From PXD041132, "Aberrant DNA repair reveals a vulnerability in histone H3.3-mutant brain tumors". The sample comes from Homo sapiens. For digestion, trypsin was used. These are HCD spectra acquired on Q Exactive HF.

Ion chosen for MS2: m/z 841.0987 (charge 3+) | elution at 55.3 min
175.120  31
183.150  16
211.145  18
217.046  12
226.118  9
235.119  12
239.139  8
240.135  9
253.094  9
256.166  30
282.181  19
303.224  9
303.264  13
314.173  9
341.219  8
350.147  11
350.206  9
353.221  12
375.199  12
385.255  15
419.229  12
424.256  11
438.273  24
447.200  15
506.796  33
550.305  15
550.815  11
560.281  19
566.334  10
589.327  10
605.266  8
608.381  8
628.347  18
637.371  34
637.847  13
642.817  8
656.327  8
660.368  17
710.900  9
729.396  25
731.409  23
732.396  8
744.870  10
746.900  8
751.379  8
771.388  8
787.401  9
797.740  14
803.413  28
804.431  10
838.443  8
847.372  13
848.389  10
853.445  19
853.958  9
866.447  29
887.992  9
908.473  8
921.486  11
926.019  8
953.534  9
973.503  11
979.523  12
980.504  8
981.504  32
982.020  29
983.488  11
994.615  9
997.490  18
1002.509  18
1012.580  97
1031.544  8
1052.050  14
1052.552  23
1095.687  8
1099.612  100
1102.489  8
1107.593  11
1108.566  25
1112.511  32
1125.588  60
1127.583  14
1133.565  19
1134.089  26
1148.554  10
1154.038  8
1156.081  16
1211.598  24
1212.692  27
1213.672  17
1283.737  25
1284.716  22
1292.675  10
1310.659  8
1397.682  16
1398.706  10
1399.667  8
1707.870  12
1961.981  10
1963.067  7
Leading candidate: LPPHDPGTPVLSVVDMHTGGEPLR, confident, 99%
Molecular formula: C111H177N31O34S
Calculated monoisotopic mass: 2520.2795 Da
Matched intensity: 23%
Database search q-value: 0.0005
Neutral mass: 2520.274 Da
Residues the ladder does not order: L1-P2, P3-D5, P6-T8, P9-L11, G19-E21, P22-L23
Matched peaks: y1 at 175.120, a2 at 183.150, b2 at 211.145, int(VVD) at 314.173, int(PHD) at 350.147, y3 at 385.255, int(PPHD) at 447.200, b5 at 560.281, int(PHDPGT) at 605.266, y6 at 628.347, y7 at 729.396, y16^2 at 853.958, y8 at 866.447, y19^2 at 981.504, y9 at 997.490, y10 at 1112.511, y22^2 at 1156.081, y11 at 1211.598, b13-H2O at 1292.675, y12 at 1310.659, y13 at 1397.682, y19 at 1961.981